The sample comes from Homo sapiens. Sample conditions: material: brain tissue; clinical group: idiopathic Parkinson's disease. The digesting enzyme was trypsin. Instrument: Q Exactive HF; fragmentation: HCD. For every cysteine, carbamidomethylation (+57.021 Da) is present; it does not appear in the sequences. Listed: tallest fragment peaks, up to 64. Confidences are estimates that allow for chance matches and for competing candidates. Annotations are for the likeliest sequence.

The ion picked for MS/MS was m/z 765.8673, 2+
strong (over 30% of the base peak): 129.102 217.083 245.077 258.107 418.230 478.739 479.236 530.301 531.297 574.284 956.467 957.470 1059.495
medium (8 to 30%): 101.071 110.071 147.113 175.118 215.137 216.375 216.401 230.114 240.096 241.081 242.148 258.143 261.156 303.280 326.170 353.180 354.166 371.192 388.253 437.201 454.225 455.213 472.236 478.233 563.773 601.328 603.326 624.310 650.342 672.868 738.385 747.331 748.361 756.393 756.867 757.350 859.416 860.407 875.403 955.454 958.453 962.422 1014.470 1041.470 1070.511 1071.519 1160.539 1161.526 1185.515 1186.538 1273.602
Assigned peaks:
y1 +K	147.113
y5	574.284
y8 +TAE	875.403
y10 +PS	1059.495
y11 +T	1160.539
y12 +L	1273.602
b2 +QE	258.107
b3 +L	371.192
b4 +T	472.236
b9	957.470
y1-H2O	129.102
y2-NH3	258.143
y10-H2O	1041.470
b2-H2O	240.096
b2-NH3	241.081
b3-H2O	353.180
b3-NH3	354.166
b4-H2O	454.225
b4-NH3	455.213
a1	101.071
a2	230.114
parent-H2O 2+	756.867
parent-NH3 2+	757.350
Likeliest peptide: QELTPSTAEPSDQK (90%)
Mods: none | Formula: C63H103N17O27 | Monoisotopic mass: 1529.7209 Da | Error: -0.6 ppm | Explained intensity: 39% | Backbone bonds with an ion: 6 of 13 | Cleavage: one end was not made by the enzyme